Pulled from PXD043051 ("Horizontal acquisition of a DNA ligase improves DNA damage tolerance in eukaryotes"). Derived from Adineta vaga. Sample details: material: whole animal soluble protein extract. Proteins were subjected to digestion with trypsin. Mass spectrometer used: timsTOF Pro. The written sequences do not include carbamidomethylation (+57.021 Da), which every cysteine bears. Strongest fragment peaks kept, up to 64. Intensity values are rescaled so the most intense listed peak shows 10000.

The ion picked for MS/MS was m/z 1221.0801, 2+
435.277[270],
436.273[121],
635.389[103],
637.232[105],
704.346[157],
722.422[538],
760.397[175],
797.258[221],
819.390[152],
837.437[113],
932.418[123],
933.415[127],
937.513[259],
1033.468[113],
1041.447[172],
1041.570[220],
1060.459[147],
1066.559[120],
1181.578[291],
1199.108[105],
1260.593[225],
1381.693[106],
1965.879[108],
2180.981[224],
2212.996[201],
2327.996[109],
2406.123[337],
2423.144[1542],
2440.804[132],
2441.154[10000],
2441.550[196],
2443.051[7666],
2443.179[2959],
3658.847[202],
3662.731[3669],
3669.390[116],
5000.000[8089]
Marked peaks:
435.28: y3
635.39: y5
932.42: b8
933.42: b8 13C
1060.46: b9
1381.69: y12
2180.98: y19
2441.15: precursor
Possible sequences:
  FLVDNNNDQSVDESQTSILFR [probable, 90%]
Modifications: none | Chemical formula: C104H161N29O39 | Error: -2.0 ppm | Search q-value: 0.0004